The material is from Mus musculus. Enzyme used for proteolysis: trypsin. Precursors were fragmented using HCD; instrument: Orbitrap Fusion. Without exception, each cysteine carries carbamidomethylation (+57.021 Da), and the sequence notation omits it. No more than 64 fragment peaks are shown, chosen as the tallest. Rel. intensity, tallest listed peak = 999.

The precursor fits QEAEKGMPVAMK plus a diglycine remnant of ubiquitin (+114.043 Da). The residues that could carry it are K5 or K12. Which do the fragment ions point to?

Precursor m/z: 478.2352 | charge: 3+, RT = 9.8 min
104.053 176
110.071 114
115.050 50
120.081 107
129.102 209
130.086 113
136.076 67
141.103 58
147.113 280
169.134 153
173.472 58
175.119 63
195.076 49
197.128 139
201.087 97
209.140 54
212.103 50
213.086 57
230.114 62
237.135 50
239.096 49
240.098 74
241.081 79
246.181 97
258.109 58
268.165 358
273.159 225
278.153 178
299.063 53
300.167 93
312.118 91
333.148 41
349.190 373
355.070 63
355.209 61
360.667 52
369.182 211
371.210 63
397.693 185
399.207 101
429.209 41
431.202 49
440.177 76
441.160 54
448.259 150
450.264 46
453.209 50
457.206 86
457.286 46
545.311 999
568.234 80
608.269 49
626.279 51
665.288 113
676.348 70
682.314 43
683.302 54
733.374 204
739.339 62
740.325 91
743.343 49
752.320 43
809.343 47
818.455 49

Site assignment: K5 (QEAEK(+114.04)GMPVAMK). Agreement with y1 at 147.113, y3 at 349.190 and y5 at 545.311 is found for K5 but not for K12.

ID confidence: secure
Interpreted peaks: 545.31 is y5, 349.19 is y3, 268.17 is internal PVA, 147.11 is y1, 273.16 is y5++, 129.10 is y1-H2O, 733.37 is y7, 278.15 is y2, 104.05 is imm M, 169.13 is internal PV-CO, 448.26 is y4, 197.13 is internal PV, 130.09 is y1-NH3, 399.21 is internal MPVA, 201.09 is internal EA, 300.17 is internal K(+114.04)G, 312.12 is b3-NH3, 740.33 is b6-NH3, 241.08 is b2-NH3, 440.18 is b4-H2O, 240.10 is b2-H2O, 676.35 is y6, 230.11 is a2, 739.34 is b6-H2O, 258.11 is b2, 441.16 is b4-NH3, 683.30 is b5-NH3, 682.31 is b5-H2O, 429.21 is internal EK(+114.04)G